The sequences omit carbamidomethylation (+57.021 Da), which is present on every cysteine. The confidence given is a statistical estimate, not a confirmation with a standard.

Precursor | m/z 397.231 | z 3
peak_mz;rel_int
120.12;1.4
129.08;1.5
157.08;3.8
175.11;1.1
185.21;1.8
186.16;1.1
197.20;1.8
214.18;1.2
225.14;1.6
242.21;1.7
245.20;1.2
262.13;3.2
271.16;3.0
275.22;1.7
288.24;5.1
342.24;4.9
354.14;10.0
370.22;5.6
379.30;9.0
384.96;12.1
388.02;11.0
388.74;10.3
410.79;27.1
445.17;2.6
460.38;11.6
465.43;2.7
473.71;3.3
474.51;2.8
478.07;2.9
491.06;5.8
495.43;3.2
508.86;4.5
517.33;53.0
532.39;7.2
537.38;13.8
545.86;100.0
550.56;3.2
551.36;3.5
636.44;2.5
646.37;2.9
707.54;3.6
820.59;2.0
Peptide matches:
1. VGNVLASHGLSK(+8) [99%]
Modifications: a heavy SILAC label on K12 | Molecular formula: C45[13C]6H88N14[15N]2O16 | Theoretical neutral mass: 1188.6706 Da | Backbone bonds with an ion: 6 of 11 | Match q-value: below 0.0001 | Protein's organism: Staphylococcus aureus | Neutral mass: 1188.671 Da | Residues whose order the peaks leave open: S7-K12
Fragment annotation: 636.44 y(6) | 707.54 y(7) | 354.14 y(7)^2 | 820.59 y(8) | 410.79 y(8)^2 | 460.38 y(9)^2 | 517.33 y(10)^2 | 545.86 y(11)^2 | 157.08 b(2) | 271.16 b(3) | 370.22 b(4) | 532.39 y(5)-NH3 | 342.24 a(4)

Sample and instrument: The sample comes from Staphylococcus aureus subsp. aureus str. Newman. Sample conditions: strain: Newman; material: cells; medium: chemically defined medium without methionine; treatment: methionine addition after methionine deprivation; dose: 10 mM methionine. Peptides were produced with trypsin as the protease. MS2 resolution: low (0.5 m/z tolerance).